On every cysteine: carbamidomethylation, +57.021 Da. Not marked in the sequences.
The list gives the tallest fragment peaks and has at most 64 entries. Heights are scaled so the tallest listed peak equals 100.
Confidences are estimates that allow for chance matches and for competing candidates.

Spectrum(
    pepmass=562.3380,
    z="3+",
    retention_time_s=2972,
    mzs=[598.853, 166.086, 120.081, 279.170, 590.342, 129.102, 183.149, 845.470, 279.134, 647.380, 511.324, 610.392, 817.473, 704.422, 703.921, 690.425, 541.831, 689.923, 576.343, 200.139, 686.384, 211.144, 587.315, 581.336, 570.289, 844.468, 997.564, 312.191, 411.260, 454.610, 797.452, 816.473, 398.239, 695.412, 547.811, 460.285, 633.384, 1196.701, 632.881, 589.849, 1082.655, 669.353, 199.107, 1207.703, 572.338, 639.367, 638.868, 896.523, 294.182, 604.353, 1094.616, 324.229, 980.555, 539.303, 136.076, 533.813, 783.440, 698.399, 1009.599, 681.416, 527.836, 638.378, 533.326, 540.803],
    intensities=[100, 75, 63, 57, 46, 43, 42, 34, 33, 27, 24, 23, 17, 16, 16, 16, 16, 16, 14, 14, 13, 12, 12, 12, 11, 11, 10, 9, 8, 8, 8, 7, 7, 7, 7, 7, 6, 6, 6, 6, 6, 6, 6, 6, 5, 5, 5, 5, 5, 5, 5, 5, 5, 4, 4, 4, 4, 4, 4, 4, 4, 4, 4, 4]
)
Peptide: KAPTIVGKSSLNPILF
Estimated confidence: 99%
Formula: C79H133N19O21; Calculated mass: 1683.9923 Da; Bond coverage: 9 of 15; From protein: Dolichyl-diphosphooligosaccharide--protein glycosyltransferase 48 kDa subunit (DDOST, P39656); Organism: Homo sapiens; Precursor neutral mass: 1683.992 Da; Order not shown by the fragments: K1-A2, P3-T4, G7-L11
Peak identities: 120.08 -> F immonium | 166.09 -> y1 | 183.15 -> int. PI-CO | 199.11 -> int. PT | 200.14 -> b2 | 211.14 -> int. PI | 279.17 -> y2 | 294.18 -> int. PTI-H2O | 312.19 -> int. PTI | 324.23 -> int. PIL | 398.24 -> b4 | 411.26 -> int. PTIV | 511.32 -> b5 | 541.83 -> b11++ | 589.85 -> b12-H2O++ | 590.34 -> b12-NH3++ | 598.85 -> b12++ | 610.39 -> b6 | 638.38 -> b13-H2O++ | 638.87 -> b13-NH3++ | 639.37 -> b13-NH3++ isotope | 647.38 -> b13++ | 695.41 -> b14-NH3++ | 703.92 -> b14++ | 704.42 -> b14++ isotope | 1082.66 -> b11 | 1196.70 -> b12

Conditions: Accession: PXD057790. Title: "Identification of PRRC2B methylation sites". The sample was prepared from Homo sapiens. Experimental condition: strain: HEK 293T; extract: chymotrypsin digest. Proteolytic enzyme: chymotrypsin. The mass spectrometer used was Q Exactive, with HCD as the fragmentation method.